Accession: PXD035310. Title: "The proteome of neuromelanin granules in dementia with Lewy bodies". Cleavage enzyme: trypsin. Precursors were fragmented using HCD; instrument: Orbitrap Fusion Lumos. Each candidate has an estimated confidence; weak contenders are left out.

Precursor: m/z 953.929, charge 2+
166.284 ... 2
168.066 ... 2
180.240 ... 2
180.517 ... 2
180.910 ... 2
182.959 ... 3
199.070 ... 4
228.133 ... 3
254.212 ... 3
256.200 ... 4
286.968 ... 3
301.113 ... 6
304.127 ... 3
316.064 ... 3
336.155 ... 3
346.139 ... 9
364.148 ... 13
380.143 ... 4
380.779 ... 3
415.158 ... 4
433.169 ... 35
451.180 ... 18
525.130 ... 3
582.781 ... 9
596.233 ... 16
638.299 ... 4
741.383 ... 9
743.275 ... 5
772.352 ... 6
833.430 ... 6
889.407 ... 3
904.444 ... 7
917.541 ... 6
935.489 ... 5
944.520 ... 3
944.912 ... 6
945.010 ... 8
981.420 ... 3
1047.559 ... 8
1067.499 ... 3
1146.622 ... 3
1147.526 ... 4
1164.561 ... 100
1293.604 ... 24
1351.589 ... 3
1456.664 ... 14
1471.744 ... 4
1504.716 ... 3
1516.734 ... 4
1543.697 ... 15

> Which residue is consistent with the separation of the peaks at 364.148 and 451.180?
Measured gap 87.032 versus residue mass 87.032: a match to serine (S).

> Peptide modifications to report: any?
Yes, it is modified: acetylation on the N-terminus.

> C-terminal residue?
It is arginine (R).

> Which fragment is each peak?
199.07  b2-H2O
336.16  a3
346.14  b3-H2O
364.15  b3
380.14  SYE internal
433.17  b4-H2O
451.18  b4
582.78  y9++
596.23  b5-H2O
638.30  y10-H2O++
741.38  y6
772.35  y12++
889.41  y14++
904.44  y7
944.91  prec-H2O++
1067.50  y8
1147.53  y9-NH3
1164.56  y9
1293.60  y10
1456.66  y11
1543.70  y12

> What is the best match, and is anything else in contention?
(ac)-SSFSYEPYYSTSYKR
Confidence: secure

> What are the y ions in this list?
y6, y7, y8, y9, y10, y11, y12 and y14.

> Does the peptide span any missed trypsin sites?
The missed-cleavage count is 1, with no cut after K14.

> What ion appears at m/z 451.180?
The annotation at m/z 451.180 is b4, which stands for the first 4 residues (SSFS), charge 1+.